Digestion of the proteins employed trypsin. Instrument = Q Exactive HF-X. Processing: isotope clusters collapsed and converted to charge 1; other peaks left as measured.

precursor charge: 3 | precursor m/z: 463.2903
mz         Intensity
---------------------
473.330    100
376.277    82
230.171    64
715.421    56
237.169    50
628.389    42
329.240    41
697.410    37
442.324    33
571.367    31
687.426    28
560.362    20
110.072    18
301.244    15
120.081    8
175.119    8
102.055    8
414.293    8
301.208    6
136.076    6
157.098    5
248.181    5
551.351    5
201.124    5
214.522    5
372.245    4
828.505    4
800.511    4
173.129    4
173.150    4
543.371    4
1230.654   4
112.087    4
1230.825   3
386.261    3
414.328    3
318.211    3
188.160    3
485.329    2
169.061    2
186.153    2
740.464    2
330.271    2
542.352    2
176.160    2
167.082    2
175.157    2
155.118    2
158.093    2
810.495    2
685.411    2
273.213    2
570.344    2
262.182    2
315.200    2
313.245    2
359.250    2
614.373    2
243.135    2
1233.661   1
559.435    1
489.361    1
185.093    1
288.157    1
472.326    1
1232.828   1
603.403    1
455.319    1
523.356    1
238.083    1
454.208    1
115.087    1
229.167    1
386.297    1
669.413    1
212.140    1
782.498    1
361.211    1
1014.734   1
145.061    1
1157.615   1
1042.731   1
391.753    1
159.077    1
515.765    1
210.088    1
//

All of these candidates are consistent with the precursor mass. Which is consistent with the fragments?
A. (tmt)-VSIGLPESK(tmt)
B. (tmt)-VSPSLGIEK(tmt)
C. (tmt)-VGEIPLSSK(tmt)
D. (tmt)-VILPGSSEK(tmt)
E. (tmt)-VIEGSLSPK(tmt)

(tmt)-VIEGSLSPK(tmt), option E.

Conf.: 99%
Assigned peaks: 376.277 (y1 +K(tmt)), 473.330 (y2 +P), 237.169 (y2^2), 560.362 (y3 +S), 329.240 (b1 +(tmt)-V), 442.324 (b2 +I), 571.367 (b3 +E), 628.389 (b4 +G), 715.421 (b5 +S), 828.505 (b6 +L), 359.250 (y1-NH3), 455.319 (y2-H2O), 542.352 (y3-H2O), 697.410 (b5-H2O), 810.495 (b6-H2O), 301.244 (a1), 414.328 (a2), 543.371 (a3), 687.426 (a5), 800.511 (a6), 145.061 (internal-GS), 157.098 (internal-SP-CO), 167.082 (internal-SP-H2O), 173.129 (internal-SL-CO), 185.093 (internal-SP), 201.124 (internal-SL), 243.135 (internal-IE), 288.157 (internal-SLS), 102.055 (E immonium), 230.171 (cleaved tag)